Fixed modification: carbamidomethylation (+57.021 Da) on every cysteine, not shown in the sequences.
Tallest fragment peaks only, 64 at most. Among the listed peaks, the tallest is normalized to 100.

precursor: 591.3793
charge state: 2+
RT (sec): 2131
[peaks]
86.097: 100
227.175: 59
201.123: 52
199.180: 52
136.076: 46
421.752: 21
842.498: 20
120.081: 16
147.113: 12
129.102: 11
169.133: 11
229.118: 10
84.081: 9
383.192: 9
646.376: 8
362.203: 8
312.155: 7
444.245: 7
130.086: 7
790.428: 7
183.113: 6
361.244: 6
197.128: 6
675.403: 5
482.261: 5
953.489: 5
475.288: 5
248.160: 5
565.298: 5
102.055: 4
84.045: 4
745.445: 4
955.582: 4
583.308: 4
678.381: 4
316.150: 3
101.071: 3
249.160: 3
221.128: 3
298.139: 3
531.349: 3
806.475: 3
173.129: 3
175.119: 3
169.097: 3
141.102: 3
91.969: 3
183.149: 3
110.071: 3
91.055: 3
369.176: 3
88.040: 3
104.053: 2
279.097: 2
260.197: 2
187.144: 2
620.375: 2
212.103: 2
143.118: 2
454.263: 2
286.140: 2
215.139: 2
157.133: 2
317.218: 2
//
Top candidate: LLLPVDAVTIK
Probability: 99%
Other candidates: none
Modifications: none | Calculated monoisotopic mass: 1180.7431 Da | Error: +0.8 ppm | Share of listed intensity explained: 69% | Measured neutral mass: 1180.744 Da | Residues the ladder does not order: A7-V8
What each peak is: 86.097 -> imm. L/I, 227.175 -> b2+, 201.123 -> int(VT), 199.180 -> a2+, 421.752 -> y8++, 842.498 -> y8+, 147.113 -> y1+, 129.102 -> y1-H2O+, 169.133 -> int(PV-CO), 84.081 -> imm. K-NH3, 383.192 -> int(PVDA), 646.376 -> y6+, 312.155 -> int(PVD), 130.086 -> y1-NH3+, 183.113 -> int(VT-H2O), 361.244 -> y3+, 197.128 -> int(PV), 482.261 -> int(PVDAV), 745.445 -> y7+, 955.582 -> y9+, 583.308 -> int(PVDAVT), 531.349 -> y5+, 173.129 -> int(VT-CO), 88.040 -> imm. D, 260.197 -> y2+, 187.144 -> int(TI-CO), 286.140 -> int(VDA), 215.139 -> int(TI)

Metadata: Protease for the digest: trypsin. Acquired on Q Exactive with HCD.